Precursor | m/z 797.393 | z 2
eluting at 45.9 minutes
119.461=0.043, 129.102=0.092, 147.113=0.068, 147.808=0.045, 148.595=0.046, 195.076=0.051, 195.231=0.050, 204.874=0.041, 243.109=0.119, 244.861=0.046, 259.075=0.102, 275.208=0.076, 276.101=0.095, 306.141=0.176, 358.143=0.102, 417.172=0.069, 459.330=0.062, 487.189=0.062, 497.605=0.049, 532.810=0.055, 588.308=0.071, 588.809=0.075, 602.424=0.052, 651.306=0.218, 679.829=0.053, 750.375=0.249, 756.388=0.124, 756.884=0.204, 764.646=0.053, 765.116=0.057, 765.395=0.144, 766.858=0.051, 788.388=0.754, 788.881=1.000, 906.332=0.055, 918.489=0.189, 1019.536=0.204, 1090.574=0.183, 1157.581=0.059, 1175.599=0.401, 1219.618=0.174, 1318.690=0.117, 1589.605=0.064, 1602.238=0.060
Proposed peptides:
1. QM(+15.99)VEATGGESEALKK 99%
Modified residues: oxidation on M2; Chemical formula: C65H112N18O26S; Calculated monoisotopic mass: 1592.7716 Da; Cleavages seen: 8 of 14; Measured neutral mass: 1592.771 Da; Order not fixed by the main ion series: Q1-M2, G7-E11, A12-L13
Marked peaks: {"788.881": "p-NH3++", "788.388": "p-H2O++", "1019.536": "y10", "918.489": "y9", "1090.574": "y11", "1219.618": "y12", "765.395": "p-CH4SO++", "1318.690": "y13", "358.143": "b3-NH3", "259.075": "b2-NH3", "276.101": "b2", "129.102": "y1-H2O", "275.208": "y2", "147.113": "y1", "459.330": "y4", "487.189": "b4-NH3"}

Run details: The sample analysed here came from Drosophila melanogaster. The protein sample was treated with trypsin for digestion. Instrument: Q Exactive Plus; fragmentation: HCD.